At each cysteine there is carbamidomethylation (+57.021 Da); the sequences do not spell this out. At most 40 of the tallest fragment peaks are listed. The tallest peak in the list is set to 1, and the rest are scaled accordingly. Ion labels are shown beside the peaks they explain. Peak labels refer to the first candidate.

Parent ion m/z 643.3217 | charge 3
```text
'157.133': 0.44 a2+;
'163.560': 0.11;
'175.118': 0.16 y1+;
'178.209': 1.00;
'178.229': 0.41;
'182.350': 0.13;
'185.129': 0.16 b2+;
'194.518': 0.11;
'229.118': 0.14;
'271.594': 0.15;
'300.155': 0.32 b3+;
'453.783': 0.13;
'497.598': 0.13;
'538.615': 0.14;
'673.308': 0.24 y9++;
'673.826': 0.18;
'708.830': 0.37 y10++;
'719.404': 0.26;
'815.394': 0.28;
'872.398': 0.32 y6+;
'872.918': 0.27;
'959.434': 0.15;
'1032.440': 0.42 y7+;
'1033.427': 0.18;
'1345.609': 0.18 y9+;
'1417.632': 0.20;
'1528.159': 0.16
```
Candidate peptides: {"ALDLVAAK(+114.04)CYYYHAR": "high, 99%"}
Modifications: a diglycine remnant of ubiquitin on K8 | Theoretical neutral mass: 1926.9411 Da | Mass error: +1.1 ppm | Cleavages seen: 7 of 14 | Neutral mass: 1926.943 Da | Order taken from the database: A1-L2, L4-V5, A7-K8, Y10-A14

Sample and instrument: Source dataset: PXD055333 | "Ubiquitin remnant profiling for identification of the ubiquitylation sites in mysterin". Species: Homo sapiens. Experimental condition: strain: HEK293T; material: cells; genotype: mysterin ATPase mutant (K2426A/K2775A) overexpression; extract: K-ε-GG ubiquitin remnant peptide enrichment. Digested with trypsin. These are HCD spectra acquired on Orbitrap Fusion Lumos.